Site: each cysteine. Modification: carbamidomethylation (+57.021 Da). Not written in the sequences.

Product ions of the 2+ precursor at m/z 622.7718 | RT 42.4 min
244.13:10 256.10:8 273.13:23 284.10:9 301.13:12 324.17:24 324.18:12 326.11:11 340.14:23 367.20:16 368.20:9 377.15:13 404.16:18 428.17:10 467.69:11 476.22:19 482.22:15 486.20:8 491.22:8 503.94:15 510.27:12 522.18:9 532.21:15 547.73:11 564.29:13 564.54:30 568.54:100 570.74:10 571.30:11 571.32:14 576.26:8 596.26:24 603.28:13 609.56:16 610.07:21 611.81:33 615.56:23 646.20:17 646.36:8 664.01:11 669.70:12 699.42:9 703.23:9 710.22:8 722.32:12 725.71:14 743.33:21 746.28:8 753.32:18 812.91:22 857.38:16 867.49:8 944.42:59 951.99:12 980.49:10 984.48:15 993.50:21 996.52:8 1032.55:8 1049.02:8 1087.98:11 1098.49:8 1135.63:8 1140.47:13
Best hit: NWSNFNDYGK
Confidence: confident
Other possibilities: none close
Chemical formula: C56H73N15O18
Calculated mass: 1243.5258 Da
Precursor mass error: +2.6 ppm
Intensity explained: 20%
Backbone bonds with an ion: 6 of 9
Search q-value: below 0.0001
Source protein: N-succinylornithine carbamoyltransferase (argF', A0A1M5MEM3)
Position in protein: 246-255
Precursor neutral mass: 1243.529 Da
Order taken from the database: N1-W2, Y8-K10
Peak labels:
244.13 10 unassigned
256.10 8 unassigned
273.13 23 a2
284.10 9 b2-NH3
301.13 12 b2
324.17 24 unassigned
324.18 12 unassigned
326.11 11 unassigned
340.14 23 unassigned
367.20 16 y3
368.20 9 unassigned
377.15 13 unassigned
404.16 18 unassigned
428.17 10 unassigned
467.69 11 unassigned
476.22 19 unassigned
482.22 15 y4
486.20 8 unassigned
491.22 8 unassigned
503.94 15 unassigned
510.27 12 unassigned
522.18 9 unassigned
532.21 15 unassigned
547.73 11 unassigned
564.29 13 unassigned
564.54 30 unassigned
568.54 100 unassigned
570.74 10 unassigned
571.30 11 unassigned
571.32 14 unassigned
576.26 8 unassigned
596.26 24 y5
603.28 13 unassigned
609.56 16 unassigned
610.07 21 unassigned
611.81 33 unassigned
615.56 23 unassigned
646.20 17 unassigned
646.36 8 unassigned
664.01 11 unassigned
669.70 12 unassigned
699.42 9 unassigned
703.23 9 unassigned
710.22 8 unassigned
722.32 12 unassigned
725.71 14 unassigned
743.33 21 y6
746.28 8 b6-NH3
753.32 18 unassigned
812.91 22 unassigned
857.38 16 y7
867.49 8 unassigned
944.42 59 y8
951.99 12 unassigned
980.49 10 unassigned
984.48 15 unassigned
993.50 21 unassigned
996.52 8 unassigned
1032.55 8 unassigned
1049.02 8 unassigned
1087.98 11 unassigned
1098.49 8 unassigned
1135.63 8 unassigned
1140.47 13 unassigned

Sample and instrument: Sample from Flavobacterium johnsoniae. Conditions of this sample: medium: CYE medium. For digestion, trypsin was used. For these measurements the instrument was timsTOF Pro.